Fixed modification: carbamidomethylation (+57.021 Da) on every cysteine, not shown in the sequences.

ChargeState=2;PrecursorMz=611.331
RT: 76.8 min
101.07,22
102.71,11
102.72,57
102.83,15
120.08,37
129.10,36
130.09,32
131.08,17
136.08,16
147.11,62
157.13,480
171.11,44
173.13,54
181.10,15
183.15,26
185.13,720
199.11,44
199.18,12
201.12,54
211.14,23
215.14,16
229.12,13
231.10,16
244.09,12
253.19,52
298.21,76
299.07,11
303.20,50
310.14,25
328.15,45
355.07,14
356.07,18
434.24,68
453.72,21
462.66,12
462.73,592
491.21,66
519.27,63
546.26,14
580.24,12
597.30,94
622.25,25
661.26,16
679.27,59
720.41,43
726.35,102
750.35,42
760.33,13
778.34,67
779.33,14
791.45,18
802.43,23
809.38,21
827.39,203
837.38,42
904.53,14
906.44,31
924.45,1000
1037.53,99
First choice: AIIPTEYMGVK
Confidence: 99%
Intensity explained: 85%
Bonds covered: 8 of 10
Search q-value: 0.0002
Neutral mass: 1220.647 Da
Peak labels:
147.11  y1
303.20  y3
434.24  y4
597.30  y5
726.35  y6
827.39  y7
924.45  y8
462.73  y8++
1037.53  y9
519.27  y9++
185.13  b2
298.21  b3
129.10  y1-H2O
130.09  y1-NH3
809.38  y7-H2O
906.44  y8-H2O
453.72  y8-H2O++
157.13  a2
171.11  internal-PT-CO
181.10  internal-PT-H2O
183.15  internal-IP-CO
199.11  internal-PT
211.14  internal-IP
231.10  internal-TE
310.14  internal-PTE-H2O
328.15  internal-PTE
491.21  internal-PTEY
622.25  internal-PTEYM
679.27  internal-PTEYMG
136.08  Y immonium

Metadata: The sample was prepared from Marchantia polymorpha. Recorded for this sample: run type: fraction series; material: thallus with rhizoids; pooled conditions: Tak-1, Tak-2, Mpfer-1, Mpmri-1; extract: strong cation exchange fractionation; fraction: SCX fraction 6. The enzyme used for digestion was trypsin. MS instrument: Q Exactive Plus | fragmentation: HCD.